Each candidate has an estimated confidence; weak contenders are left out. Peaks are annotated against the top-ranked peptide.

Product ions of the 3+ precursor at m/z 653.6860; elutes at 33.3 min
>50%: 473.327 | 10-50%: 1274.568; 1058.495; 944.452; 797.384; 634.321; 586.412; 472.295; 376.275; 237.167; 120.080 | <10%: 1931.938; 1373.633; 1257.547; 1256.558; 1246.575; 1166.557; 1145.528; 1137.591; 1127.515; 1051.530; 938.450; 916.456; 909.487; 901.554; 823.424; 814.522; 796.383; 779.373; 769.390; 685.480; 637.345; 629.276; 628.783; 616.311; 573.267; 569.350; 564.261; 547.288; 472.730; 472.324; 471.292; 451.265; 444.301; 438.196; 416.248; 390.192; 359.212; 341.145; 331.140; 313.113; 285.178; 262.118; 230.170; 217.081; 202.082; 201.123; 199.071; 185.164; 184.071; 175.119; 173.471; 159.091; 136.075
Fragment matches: 120.080: imm. F, 136.075: imm. Y, 159.091: imm. W, 184.071: internal NS-H2O, 199.071: internal SE-H2O, 202.082: internal NS, 217.081: internal SE, 230.170: intact tag, 237.167: y2(2+), 262.118: internal FN, 376.275: y1, 416.248: b1, 473.327: y2, 547.288: b2, 586.412: y3, 616.311: b3-H2O, 634.321: b3, 685.480: y4, 769.390: a4, 779.373: b4-H2O, 797.384: b4, 814.522: y5, 901.554: y6, 916.456: a5, 944.452: b5, 1058.495: b6, 1127.515: b7-H2O, 1145.528: b7, 1246.575: a8, 1256.558: b8-H2O, 1257.547: b8-NH3, 1274.568: b8, 1373.633: b9
Peptide: (tmt)-WMSYFNSEVLPK(tmt) [almost certain]
Mods: a TMT 6/10/11-plex tag on the N-terminus and a TMT 6/10/11-plex tag on K12
Theoretical neutral mass: 1958.0378 Da
Precursor error: -0.8 ppm
Intensity explained: 76%
Bonds covered: 11 of 11
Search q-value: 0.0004
Protein: Elongation factor 1-gamma-like protein (CTHT_0067860, G0SGX0)
Protein positions: 96-107
Organism: Chaetomium thermophilum
Observed mass: 1958.036 Da
Likely interfering peptide: (tmt)-ELPPQDIDWWYIR/3 at m/z 654.01, with 175.119: y1, 451.265: y3, 472.295: b2, 569.350: b3, 637.345: y4, 823.424: y5, 909.487: b6, 938.450: y6, 1051.530: y7, 1137.591: b8, 1166.557: y8

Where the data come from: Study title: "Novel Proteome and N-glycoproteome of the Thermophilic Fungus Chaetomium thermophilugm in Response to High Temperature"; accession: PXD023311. Species sampled: Thermochaetoides thermophila. Experimental condition: strain: CGMCC 3.17990; material: mycelium; medium: CCM medium; time: 3 days growth; temperature: 30, 50 and 55 °C mixed in one TMT set; fraction: 2. The digestion used trypsin. Instrument: Q Exactive Plus; fragmentation: HCD.